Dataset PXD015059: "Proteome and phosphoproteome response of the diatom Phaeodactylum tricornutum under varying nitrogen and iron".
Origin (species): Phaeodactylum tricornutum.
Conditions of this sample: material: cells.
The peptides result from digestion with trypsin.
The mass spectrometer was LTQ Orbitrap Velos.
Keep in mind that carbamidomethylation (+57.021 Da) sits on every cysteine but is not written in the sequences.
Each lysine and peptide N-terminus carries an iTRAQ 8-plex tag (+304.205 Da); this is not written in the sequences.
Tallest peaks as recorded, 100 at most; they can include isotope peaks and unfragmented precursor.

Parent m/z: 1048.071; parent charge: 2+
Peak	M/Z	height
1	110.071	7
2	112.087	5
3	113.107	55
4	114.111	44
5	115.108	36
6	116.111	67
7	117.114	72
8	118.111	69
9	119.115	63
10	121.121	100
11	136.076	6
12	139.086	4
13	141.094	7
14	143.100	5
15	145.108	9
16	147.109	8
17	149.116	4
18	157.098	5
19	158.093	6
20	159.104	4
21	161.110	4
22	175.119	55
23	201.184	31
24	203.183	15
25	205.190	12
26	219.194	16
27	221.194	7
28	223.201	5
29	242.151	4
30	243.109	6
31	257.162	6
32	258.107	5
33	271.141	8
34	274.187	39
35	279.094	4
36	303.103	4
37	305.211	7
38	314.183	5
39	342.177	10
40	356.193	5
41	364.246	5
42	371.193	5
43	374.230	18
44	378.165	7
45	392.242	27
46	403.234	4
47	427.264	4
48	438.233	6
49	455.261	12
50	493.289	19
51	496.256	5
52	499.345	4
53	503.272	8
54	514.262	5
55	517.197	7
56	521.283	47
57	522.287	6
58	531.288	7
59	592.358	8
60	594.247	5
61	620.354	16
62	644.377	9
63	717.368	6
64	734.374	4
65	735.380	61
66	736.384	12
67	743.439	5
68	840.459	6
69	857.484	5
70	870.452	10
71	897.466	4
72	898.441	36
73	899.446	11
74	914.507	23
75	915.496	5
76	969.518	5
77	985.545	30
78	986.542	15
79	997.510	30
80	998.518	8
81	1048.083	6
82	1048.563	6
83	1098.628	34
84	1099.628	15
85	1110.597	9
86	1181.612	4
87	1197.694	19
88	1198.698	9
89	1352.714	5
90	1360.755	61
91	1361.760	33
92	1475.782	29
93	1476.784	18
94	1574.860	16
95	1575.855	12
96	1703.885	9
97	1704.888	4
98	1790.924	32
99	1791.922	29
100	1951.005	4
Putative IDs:
#1 SEVDYVIAGNVIQEVR | 99%
Modifications: only the fixed ones; Protein: acetyl-CoA C-acyltransferase (PTTT1_LOCUS8188, A0A8J9SFU2); Position in protein: 77-92; Residues the ladder does not order: none
Annotated peaks: tag reporter = 121.121, tag reporter = 117.114, tag reporter = 118.111, tag reporter = 116.111, tag reporter = 119.115, b4 = 735.380, y12 = 1360.755, tag reporter = 113.107, y1 = 175.119, b2 = 521.283, tag reporter = 114.111, y2 = 274.187, tag reporter = 115.108, b5 = 898.441, y10 = 1098.628, y12 iso1 = 1361.760, y9 = 985.545, b6 = 997.510, y13 = 1475.782, b1 = 392.242, y8 = 914.507, y11 = 1197.694, a2 = 493.289, y13 iso1 = 1476.784, y14 = 1574.860, b3 = 620.354, y9 iso1 = 986.542, y10 iso1 = 1099.628, y14 iso1 = 1575.855, b4 iso1 = 736.384, int(NVIQ) = 455.261, b5 iso1 = 899.446, a5 = 870.452, int(AGNV) = 342.177, y15 = 1703.885, y5 = 644.377, b7 = 1110.597, y11 iso1 = 1198.698, b6 iso1 = 998.518, b2-H2O = 503.272, int(GNV) = 271.141, a3 = 592.358, int(VDY) = 378.165, intact tag = 305.211, y4 = 531.288, b4-H2O = 717.368, y1-NH3 = 158.093, Imm-Y = 136.076, b2 iso1 = 522.287, y7-NH3 = 840.459, y2-NH3 = 257.162, int(AGN) = 243.109, y4-NH3 = 514.262, y6 = 743.439, a6 = 969.518, int(IAGN) = 356.193, a1 = 364.246, b10 = 1352.714, y7 = 857.484, int(IQE) = 371.193, int(QE) = 258.107, Imm-R-NH3 = 112.087, y8-NH3 = 897.466, int(IQ) = 242.151, y3 = 403.234, y15 iso1 = 1704.888